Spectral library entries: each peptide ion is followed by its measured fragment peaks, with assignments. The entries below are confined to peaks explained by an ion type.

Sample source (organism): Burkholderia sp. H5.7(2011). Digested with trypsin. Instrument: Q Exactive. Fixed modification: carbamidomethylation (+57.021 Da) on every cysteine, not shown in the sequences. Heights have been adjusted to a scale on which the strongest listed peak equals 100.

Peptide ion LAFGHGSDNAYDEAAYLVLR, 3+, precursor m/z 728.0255
157.13 | 21 [a2]
175.12 | 35 [y1]
185.13 | 15 [b2]
207.11 | 9 [int AY-CO]
217.08 | 7 [int DE-CO]
235.11 | 12 [int AY]
245.08 | 26 [int DE]
279.10 | 20 [int YD]
288.20 | 19 [y2]
316.12 | 13 [int DEA]
348.19 | 5 [int AYL]
387.27 | 29 [y3]
450.20 | 10 [b9²⁺]
485.72 | 11 [b10²⁺]
500.36 | 47 [y4]
526.28 | 10 [b5]
624.77 | 18 [b12²⁺]
663.42 | 97 [y5]
689.29 | 10 [b13²⁺]
734.46 | 100 [y6]
785.36 | 13 [b8]
805.50 | 77 [y7]
899.41 | 28 [b9]
916.53 | 11 [y8-H2O]
934.54 | 45 [y8]
942.44 | 10 [a10]
952.43 | 8 [b10-H2O]
970.44 | 88 [b10]
1049.57 | 77 [y9]
1248.53 | 17 [b12]
Confidence in the match: 99%

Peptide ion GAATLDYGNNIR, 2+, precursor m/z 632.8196
101.07 | 21 [a2]
129.07 | 22 [b2]
136.08 | 15 [imm Y]
145.10 | 8 [int AT-CO]
155.08 | 15 [int AT-H2O]
173.09 | 12 [int AT]
175.12 | 17 [y1]
187.14 | 17 [int TL-CO]
197.13 | 7 [int TL-H2O]
200.10 | 17 [b3]
201.12 | 2 [int LD-CO]
215.14 | 8 [int TL]
229.12 | 3 [int LD]
273.16 | 2 [a4]
283.14 | 21 [b4-H2O]
288.20 | 3 [y2]
301.15 | 15 [b4]
330.17 | 6 [int TLD]
396.22 | 9 [b5-H2O]
402.25 | 4 [y3]
511.25 | 4 [b6-H2O]
516.29 | 5 [y4]
573.31 | 43 [y5]
623.82 | 4 [precursor-H2O²⁺]
736.37 | 70 [y6]
834.38 | 5 [y7-NH3]
851.40 | 100 [y7]
947.45 | 2 [y8-NH3]
964.49 | 44 [y8]
1065.53 | 16 [y9]
1136.57 | 4 [y10]
Confidence in the match: 99%

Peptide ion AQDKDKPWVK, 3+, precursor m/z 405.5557
84.08 | 97 [imm K-NH3]
101.07 | 11 [imm Q]
129.10 | 100 [y1-H2O]
130.09 | 39 [y1-NH3]
147.11 | 52 [y1]
183.08 | 17 [b2-NH3]
200.10 | 16 [b2]
246.18 | 16 [y2]
265.16 | 25 [y4²⁺]
383.21 | 9 [int PWV]
432.26 | 12 [y3]
450.77 | 10 [y7²⁺]
508.28 | 22 [y8²⁺]
529.31 | 44 [y4]
563.31 | 13 [y9-H2O²⁺]
563.80 | 26 [y9-NH3²⁺]
657.40 | 11 [y5]
772.43 | 15 [y6]
Confidence in the match: 99%

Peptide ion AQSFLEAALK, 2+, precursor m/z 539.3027
84.05 | 14 [imm E-H2O]
84.08 | 20 [imm K-NH3]
86.10 | 100 [imm L/I]
101.07 | 13 [imm Q]
102.06 | 7 [imm E]
120.08 | 32 [imm F]
129.10 | 34 [y1-H2O]
130.09 | 14 [y1-NH3]
147.11 | 29 [y1]
157.13 | 9 [int AL-CO]
172.11 | 9 [a2]
183.08 | 88 [b2-NH3]
185.13 | 6 [int AL]
200.10 | 93 [b2]
207.11 | 11 [int SF-CO]
235.11 | 10 [int SF]
243.13 | 8 [int LE]
260.20 | 17 [y2]
269.12 | 11 [b3-H2O]
270.11 | 7 [b3-NH3]
272.12 | 9 [int EAA]
287.14 | 16 [b3]
314.17 | 11 [int LEA]
331.23 | 25 [y3]
348.19 | 10 [int SFL]
385.21 | 9 [int LEAA]
402.27 | 33 [y4]
477.23 | 7 [int SFLE]
494.78 | 14 [y9-H2O²⁺]
530.26 | 7 [b5-NH3]
530.30 | 7 [precursor-H2O²⁺]
531.32 | 36 [y5]
644.40 | 38 [y6]
659.30 | 6 [b6-NH3]
791.47 | 23 [y7]
878.50 | 96 [y8]
989.53 | 13 [y9-NH3]
Confidence in the match: 99%